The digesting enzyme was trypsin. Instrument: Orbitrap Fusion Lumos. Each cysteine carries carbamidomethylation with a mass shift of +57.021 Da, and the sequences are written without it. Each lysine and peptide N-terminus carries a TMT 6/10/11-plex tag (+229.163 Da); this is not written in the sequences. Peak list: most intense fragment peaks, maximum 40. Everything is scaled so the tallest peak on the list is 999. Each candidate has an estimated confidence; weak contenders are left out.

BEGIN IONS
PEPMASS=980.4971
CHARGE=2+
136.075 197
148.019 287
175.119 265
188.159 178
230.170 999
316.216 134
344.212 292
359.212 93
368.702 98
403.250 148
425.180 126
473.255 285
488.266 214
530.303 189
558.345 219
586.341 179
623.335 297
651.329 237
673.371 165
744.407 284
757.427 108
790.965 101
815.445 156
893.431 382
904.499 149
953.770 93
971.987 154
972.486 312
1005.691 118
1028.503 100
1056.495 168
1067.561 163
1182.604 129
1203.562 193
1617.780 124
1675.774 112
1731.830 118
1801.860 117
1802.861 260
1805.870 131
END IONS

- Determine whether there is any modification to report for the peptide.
  Nope.

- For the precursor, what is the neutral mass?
  Take the m/z, subtract 1.00728, multiply what remains by 2, and you get 1958.980 Da.

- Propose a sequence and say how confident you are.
  1. NSGYQNYFVQGANLR (0.99)

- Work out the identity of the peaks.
  136.08: imm. Y, 175.12: y1, 230.17: cleaved tag, 316.22: a1, 344.21: b1, 403.25: a2, 425.18: int. NYF, 488.27: b3, 530.30: y5, 623.34: a4, 651.33: b4, 757.43: y7, 893.43: b6, 904.50: y8, 971.99: precursor-NH3++, 972.49: precursor-NH3++ M+1, 1028.50: a7, 1056.50: b7, 1067.56: y9, 1203.56: b8

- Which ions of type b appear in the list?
  b1, b3, b4, b6, b7 and b8.

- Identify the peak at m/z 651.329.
  The peak at m/z 651.329 belongs to b4, i.e. the first 4 residues (NSGY), charge 1+.

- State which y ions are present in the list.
  y1, y5, y7, y8 and y9.

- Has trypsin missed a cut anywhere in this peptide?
  Missed sites: 0.